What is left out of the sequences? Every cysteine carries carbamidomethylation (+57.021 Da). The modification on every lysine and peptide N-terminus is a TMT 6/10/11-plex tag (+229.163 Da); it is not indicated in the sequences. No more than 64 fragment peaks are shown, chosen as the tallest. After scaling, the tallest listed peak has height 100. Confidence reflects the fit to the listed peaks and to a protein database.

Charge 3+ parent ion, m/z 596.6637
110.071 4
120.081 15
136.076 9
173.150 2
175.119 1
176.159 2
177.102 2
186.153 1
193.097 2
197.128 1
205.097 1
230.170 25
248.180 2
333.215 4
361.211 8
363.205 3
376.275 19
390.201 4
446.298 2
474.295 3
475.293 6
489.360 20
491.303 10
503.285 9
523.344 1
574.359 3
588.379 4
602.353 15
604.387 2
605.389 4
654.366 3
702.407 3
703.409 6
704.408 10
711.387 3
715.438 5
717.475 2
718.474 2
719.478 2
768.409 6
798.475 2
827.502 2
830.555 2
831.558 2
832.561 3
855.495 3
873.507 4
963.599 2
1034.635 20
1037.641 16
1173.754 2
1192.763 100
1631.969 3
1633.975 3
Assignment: CLVLTGFGGYDK
Reliability: very high, 99%
Formula: C76[13C]8H132N16[15N]2O22S; Mass error: -0.0 ppm; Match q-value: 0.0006; Protein's organism: Homo sapiens; Neutral mass: 1786.969 Da
Peak identities:
cleaved tag	230.17
y1	376.28
imm. F	120.08
b3	602.35
y2	491.30
imm. Y	136.08
b2	503.29
a2	475.29
y5	768.41
b4	715.44
b1	390.20
b6	873.51
y4	711.39
b6-18	855.50
a3	574.36
y3	654.37
b5-18	798.48

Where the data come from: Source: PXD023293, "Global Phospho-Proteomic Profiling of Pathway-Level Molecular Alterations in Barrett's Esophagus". Derived from Homo sapiens. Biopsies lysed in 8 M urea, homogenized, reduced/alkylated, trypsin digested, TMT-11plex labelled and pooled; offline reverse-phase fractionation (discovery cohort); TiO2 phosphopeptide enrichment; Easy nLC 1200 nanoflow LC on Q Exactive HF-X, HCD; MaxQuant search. Recorded for this sample: material: esophageal biopsy; multiplexed: Barrett's esophagus, paired adjacent normal and non-Barrett's control biopsies. Proteolysis was carried out with trypsin. The spectra were recorded on Q Exactive HF-X. Charge deconvolution was applied to those fragments whose charge was readable.